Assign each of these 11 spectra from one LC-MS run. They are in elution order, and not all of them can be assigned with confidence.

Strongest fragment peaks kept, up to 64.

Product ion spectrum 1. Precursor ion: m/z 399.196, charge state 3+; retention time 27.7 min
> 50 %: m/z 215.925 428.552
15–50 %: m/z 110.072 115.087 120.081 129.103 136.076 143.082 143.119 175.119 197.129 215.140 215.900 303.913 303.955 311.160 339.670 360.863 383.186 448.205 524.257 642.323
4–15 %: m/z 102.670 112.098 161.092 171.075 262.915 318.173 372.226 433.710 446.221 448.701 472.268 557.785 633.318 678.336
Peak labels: imm H = 110.072; y1 = 175.119; a2 = 215.140; y5^2 = 311.160; y6^2 = 339.670; y7^2 = 383.186; y8^2 = 433.710; y4 = 524.257; y6 = 678.336
Top hit: ELSTSGPPHDR
Chance of being right: 0.99
Also possible: none

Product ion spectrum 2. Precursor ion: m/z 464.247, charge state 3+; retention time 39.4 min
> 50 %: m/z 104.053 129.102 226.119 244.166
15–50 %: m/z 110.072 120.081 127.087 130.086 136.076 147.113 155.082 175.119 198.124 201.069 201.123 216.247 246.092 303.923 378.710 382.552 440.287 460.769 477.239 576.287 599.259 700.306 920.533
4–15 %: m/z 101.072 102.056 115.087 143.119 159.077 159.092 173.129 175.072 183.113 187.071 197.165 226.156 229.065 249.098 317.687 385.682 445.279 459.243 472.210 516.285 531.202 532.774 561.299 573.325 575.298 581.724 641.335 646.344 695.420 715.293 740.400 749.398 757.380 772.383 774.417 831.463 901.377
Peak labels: imm Q = 101.072; imm M = 104.053; imm H = 110.072; y1-H2O = 129.102; y1-NH3 = 130.086; y1 = 147.113; b2-NH3 = 229.065; b2 = 246.092; y10^3 = 382.552; y4 = 445.279; y8^2 = 460.769; y9-NH3^2 = 516.285; y10^2 = 573.325; y6 = 695.420; y8 = 920.533
Top hit: MNPQPQHIAQVK
Chance of being right: 0.90
Also possible: none

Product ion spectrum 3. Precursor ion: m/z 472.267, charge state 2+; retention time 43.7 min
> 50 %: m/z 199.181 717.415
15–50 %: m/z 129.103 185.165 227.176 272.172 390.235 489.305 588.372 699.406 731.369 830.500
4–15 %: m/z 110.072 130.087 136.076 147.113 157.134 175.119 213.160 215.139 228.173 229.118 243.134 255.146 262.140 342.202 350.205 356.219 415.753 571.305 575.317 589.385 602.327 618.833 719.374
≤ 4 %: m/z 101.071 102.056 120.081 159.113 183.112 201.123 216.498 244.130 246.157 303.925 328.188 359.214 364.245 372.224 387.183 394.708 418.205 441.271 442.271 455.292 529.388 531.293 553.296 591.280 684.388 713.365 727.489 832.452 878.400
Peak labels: imm Q = 101.071; imm E = 102.056; y1 = 175.119; a2 = 185.165; b2 = 213.160; b3 = 342.202; y3 = 418.205; y4 = 531.293; y5 = 602.327; y6-H2O = 713.365; y6 = 731.369
Top hit: LVEAIQDR
Chance of being right: 0.90
Also possible: none

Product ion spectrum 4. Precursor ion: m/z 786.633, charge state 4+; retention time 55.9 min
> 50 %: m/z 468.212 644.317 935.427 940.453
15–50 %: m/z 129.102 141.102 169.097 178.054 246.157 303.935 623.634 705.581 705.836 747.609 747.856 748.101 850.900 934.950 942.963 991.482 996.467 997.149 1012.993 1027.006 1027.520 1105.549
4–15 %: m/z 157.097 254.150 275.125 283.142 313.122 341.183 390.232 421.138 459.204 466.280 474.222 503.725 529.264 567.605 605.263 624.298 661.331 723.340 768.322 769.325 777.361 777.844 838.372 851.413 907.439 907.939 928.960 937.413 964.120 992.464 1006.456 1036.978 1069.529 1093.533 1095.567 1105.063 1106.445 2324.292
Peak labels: a2 = 129.102; b2 = 157.097; b3 = 254.150; y3 = 390.232; y8-H2O^2 = 459.204; y8^2 = 468.212; y9^2 = 503.725; y6 = 723.340; y30^4 = 747.609; y30^4 iso1 = 747.856; y30^4 iso2 = 748.101; y7 = 838.372; b27^3 = 851.413; y18-H2O^2 = 928.960; y8 = 935.427; y28^3 = 940.453; y29^3 = 964.120; y30^3 = 996.467; y9 = 1006.456; b22^2 = 1012.993; b23^2 = 1069.529; y21^2 = 1093.533; b24^2 = 1105.063
Top hit: GVPAPGPAHSSPDVGRPTTAGDLAPDMSDKDK
Chance of being right: 0.90
Also possible: none

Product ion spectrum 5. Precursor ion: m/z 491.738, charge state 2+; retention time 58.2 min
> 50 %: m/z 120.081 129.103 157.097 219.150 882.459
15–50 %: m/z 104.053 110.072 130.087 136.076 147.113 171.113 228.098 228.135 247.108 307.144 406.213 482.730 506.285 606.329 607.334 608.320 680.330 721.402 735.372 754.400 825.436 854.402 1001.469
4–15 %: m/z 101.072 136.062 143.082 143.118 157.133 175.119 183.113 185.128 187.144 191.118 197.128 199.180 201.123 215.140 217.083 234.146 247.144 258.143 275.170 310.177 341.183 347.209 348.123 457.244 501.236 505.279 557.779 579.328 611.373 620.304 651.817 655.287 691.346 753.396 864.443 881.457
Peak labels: a1 = 101.072; imm F = 120.081; y1-H2O = 129.103; y1-NH3 = 130.087; imm Y = 136.076; y1 = 147.113; y2 = 310.177; y3 = 457.244; p-H2O^2 = 482.730; y4 = 620.304; b5-H2O = 655.287; y5 = 691.346; y6 = 854.402
Top hit: QYAYFYK
Chance of being right: 0.99
Also possible: none
Probably mixed in: VGAFTVVC[Carbamidomethyl]K [z=2] - b2 = 157.097; b3 = 228.135; y2 = 307.144; y3 = 406.213; y4 = 505.279; y5 = 606.329; y6 = 753.396; y8 = 881.457

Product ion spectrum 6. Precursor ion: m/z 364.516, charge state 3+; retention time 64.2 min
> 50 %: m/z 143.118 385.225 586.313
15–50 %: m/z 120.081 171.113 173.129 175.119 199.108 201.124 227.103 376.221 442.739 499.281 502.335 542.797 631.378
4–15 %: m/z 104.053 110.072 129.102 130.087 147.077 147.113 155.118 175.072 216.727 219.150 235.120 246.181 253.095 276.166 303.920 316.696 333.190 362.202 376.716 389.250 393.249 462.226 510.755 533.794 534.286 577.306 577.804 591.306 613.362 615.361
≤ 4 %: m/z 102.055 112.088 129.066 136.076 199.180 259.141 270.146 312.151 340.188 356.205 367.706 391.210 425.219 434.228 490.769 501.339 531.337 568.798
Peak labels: imm M = 104.053; imm H = 110.072; imm F = 120.081; y1-H2O = 129.102; y1-NH3 = 130.087; y1 = 147.113; y2 = 246.181; y3-NH3 = 376.221; y3 = 393.249; y7^2 = 462.226; y8^2 = 510.755
Top hit: APHDFMFVK
Chance of being right: 0.90
Also possible: none

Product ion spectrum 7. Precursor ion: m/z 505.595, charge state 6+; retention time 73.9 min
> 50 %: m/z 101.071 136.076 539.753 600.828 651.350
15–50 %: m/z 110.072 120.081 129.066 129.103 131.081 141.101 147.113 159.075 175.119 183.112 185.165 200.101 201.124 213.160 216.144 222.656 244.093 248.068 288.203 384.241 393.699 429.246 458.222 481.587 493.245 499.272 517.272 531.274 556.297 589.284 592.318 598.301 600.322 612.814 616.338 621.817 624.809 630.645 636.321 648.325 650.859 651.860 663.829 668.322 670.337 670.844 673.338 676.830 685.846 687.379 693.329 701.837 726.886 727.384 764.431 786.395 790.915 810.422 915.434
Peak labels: a2 = 101.071; imm H = 110.072; b2 = 129.066; y1-H2O = 129.103; imm Y = 136.076; y1 = 147.113; b3 = 244.093; y7^2 = 393.699; y8^2 = 458.222; y4 = 493.245; y9^2 = 539.753; y10^2 = 589.284; y5 = 592.318; y11^2 = 624.809; y12^2 = 668.322; b13^2 = 685.846; y7 = 786.395; b15^2 = 790.915; y8 = 915.434
Top hit: GADINAPDKHHITPLLSAVYEGHVSC[Carbamidomethyl]VK
Chance of being right: 0.90
Also possible: none

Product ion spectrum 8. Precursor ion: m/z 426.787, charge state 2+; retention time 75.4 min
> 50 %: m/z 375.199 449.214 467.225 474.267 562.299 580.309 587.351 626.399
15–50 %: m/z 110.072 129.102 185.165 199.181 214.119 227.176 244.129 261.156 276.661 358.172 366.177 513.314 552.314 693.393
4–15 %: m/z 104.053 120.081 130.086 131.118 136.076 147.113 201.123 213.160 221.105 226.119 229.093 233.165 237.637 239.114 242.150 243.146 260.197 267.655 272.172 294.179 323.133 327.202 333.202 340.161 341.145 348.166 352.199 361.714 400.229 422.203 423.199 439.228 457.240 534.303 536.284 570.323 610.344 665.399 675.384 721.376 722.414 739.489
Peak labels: a2 = 199.181; b2 = 227.176; y2 = 272.172; y3 = 400.229; y4 = 513.314; y5 = 626.399; y6 = 739.489
Top hit: ILLLQPR
Chance of being right: 0.65
Also possible: LLLLQPR, 0.25

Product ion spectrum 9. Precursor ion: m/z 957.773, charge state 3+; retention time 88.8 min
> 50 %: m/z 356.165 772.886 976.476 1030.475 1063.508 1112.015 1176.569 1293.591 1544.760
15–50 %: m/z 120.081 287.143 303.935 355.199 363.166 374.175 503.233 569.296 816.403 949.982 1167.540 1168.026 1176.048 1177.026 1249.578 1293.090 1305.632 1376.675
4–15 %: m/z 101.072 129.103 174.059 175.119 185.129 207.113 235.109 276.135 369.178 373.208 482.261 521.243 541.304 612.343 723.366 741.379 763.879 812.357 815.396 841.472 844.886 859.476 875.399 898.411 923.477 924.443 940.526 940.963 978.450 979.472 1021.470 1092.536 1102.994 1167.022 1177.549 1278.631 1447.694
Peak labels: imm Q = 101.072; imm F = 120.081; y1-H2O = 129.103; b1 = 174.059; b2 = 287.143; b3-H2O = 356.165; int SFQ = 363.166; b3 = 374.175; b4-H2O = 503.233; b4 = 521.243; b6 = 812.357; y7 = 898.411; y15^2 = 924.443; b16-H2O^2 = 978.450; y8-H2O = 979.472; y17-H2O^2 = 1021.470; y17^2 = 1030.475; y18-H2O^2 = 1102.994; y18^2 = 1112.015; y19-H2O^2 = 1167.022; y10-H2O = 1167.540; y19^2 = 1176.048; y20^2 = 1249.578; y21^2 = 1293.090; y21^2 iso1 = 1293.591
Top hit: [Acetyl]-MLSFQYPDVYRDETSVQEYHGHK
Chance of being right: 0.90
Also possible: none

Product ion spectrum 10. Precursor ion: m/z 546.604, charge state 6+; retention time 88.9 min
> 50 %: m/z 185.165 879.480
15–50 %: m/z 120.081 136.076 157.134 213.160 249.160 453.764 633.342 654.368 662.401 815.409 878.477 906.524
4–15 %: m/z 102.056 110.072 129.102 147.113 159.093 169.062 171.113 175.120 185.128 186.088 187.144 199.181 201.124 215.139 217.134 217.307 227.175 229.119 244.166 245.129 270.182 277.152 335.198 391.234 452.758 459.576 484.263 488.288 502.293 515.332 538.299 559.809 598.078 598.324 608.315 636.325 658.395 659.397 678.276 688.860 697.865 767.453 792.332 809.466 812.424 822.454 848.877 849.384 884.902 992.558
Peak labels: imm E = 102.056; imm H = 110.072; imm F = 120.081; a2 = 157.134; y1 = 175.120; b2 = 185.128; y9^3 = 335.198; y8^2 = 452.758; y4 = 484.263; y9^2 = 502.293; y10^2 = 559.809; y11^2 = 633.342; y6 = 654.368; y12-H2O^2 = 688.860; y12^2 = 697.865; y7 = 767.453
Top hit: ALDEEVHKQQDMDLDIEFDVHLGIAHTR
Chance of being right: 0.90
Also possible: none
Probably mixed in: VIGYGLPFPK [z=2] - y1 = 147.113; b2 = 213.160; y2 = 244.166; b3 = 270.182; y3 = 391.234; y4 = 488.288; y6 = 658.395; y8 = 878.477

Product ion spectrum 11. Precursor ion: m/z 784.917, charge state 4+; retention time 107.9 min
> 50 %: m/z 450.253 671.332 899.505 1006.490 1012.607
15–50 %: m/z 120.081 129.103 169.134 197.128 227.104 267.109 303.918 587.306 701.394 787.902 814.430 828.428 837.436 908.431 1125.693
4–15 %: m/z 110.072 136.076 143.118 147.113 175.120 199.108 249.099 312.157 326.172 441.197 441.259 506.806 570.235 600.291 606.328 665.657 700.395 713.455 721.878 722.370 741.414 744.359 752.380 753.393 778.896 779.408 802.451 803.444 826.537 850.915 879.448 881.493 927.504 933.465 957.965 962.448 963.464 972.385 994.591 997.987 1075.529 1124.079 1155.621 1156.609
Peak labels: imm H = 110.072; imm F = 120.081; int PV-CO = 169.134; y1 = 175.120; int PV = 197.128; int PVD = 312.157; int PVDE = 441.197; y3 = 450.253; b10^2 = 506.806; y4 = 587.306; y17^3 = 671.332; y5 = 700.395; b7 = 713.455; y12^2 = 721.878; y6 = 814.430; b8 = 826.537; y14^2 = 850.915; y15^2 = 908.431; y7 = 927.504; y16^2 = 957.965; b10-H2O = 994.591; y17-NH3^2 = 997.987; y17^2 = 1006.490; b10 = 1012.607; b11 = 1125.693; y9 = 1155.621
Top hit: KTVLLTGLEGIPVDEETGEDLLNIHFQR
Chance of being right: 0.99
Also possible: none
Probably mixed in: EHPHVSFVKLEAEAVPEVSEKYEISSVPTFLFFK [z=5] - y1 = 147.113; b2 = 267.109; b5 = 600.291; y6 = 802.451; y7 = 899.505; b8 = 933.465

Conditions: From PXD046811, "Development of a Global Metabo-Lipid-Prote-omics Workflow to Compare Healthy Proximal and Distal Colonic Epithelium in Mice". In terms of species, the sample is from Mus musculus. The sample: genotype: wild type; health: healthy. The peptides come from proteins digested with trypsin. Spectra were acquired by HCD fragmentation; the instrument was Q Exactive HF-X.